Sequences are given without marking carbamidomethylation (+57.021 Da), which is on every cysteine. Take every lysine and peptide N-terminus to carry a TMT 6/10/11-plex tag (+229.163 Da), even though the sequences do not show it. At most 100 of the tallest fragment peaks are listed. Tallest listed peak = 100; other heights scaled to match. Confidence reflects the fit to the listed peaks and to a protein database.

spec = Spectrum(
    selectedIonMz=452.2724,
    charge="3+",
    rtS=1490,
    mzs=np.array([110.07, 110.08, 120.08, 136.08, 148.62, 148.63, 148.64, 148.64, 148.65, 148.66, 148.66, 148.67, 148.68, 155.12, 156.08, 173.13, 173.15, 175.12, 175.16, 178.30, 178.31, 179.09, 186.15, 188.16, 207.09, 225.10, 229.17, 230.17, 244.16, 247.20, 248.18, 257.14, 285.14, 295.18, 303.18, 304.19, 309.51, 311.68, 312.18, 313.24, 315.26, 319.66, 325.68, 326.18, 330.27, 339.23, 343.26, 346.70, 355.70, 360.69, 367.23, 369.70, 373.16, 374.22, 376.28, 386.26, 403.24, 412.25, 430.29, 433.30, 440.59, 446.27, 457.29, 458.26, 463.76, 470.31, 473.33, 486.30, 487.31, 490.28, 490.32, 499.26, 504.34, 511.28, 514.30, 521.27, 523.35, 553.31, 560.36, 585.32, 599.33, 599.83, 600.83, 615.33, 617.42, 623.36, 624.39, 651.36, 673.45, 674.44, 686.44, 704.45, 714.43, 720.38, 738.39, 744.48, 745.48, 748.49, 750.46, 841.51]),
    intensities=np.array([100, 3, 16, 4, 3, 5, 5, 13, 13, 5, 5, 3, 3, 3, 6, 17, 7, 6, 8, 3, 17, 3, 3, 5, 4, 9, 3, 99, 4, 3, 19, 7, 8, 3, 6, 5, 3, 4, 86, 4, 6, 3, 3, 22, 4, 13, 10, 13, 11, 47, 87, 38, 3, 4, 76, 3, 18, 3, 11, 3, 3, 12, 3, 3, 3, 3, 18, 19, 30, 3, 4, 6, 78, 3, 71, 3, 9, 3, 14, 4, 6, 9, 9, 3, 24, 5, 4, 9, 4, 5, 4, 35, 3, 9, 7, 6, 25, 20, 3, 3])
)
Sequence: HFHSIQK (prob. 0.99)
Modified residues: only the fixed ones | Elemental formula: C57[13C]8H101N15[15N]2O14 | Error: +2.3 ppm | Backbone bonds with an ion: 6 of 6 | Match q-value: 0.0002 | Order not shown by the fragments: none
Fragment ions: {"110.07": "immonium H", "230.17": "tag ion", "367.23": "b1+", "504.34": "y2+", "376.28": "y1+", "514.30": "b2+", "360.69": "b4-H2O++", "369.70": "b4++", "704.45": "y4+", "487.31": "y2-NH3+", "617.42": "y3+", "326.18": "b3++", "486.30": "a2+", "120.08": "immonium F", "339.23": "a1+", "446.27": "precursor-H2O+++", "651.36": "b3+", "225.10": "int. HS", "720.38": "b4-H2O+", "285.14": "int. FH", "257.14": "int. FH-CO", "738.39": "b4+", "623.36": "a3+", "244.16": "y2-NH3++", "686.44": "y4-H2O+", "207.09": "int. HS-H2O", "841.51": "y5+"}

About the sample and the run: Sample organism: Arabidopsis thaliana. The study asks how the phytochromobilin synthase gene HY2 takes part in the salt stress response of Arabidopsis. Seedlings of wild type (Col-4) and the hy2 mutant were treated with 200 mM NaCl or water (mock) for 5 h. Proteins were compared by TMT6-labelled quantitative proteomics with peptide pre-fractionation. Seedlings lysed in urea/SDS buffer, FASP digestion, TMT6 labelling, offline pre-fractionation on Ultimate 3000, nano-LC-MS/MS on Orbitrap Fusion Lumos with EASY-nLC; Proteome Discoverer 2.1 and Scaffold Q+. Sample conditions: strain: Col-4; material: seedlings; genotype: wild type; medium: half-strength Murashige and Skoog, 1% sucrose, agar; fraction: 5. enzyme=trypsin. Acquisition: HCD on Orbitrap Fusion Lumos.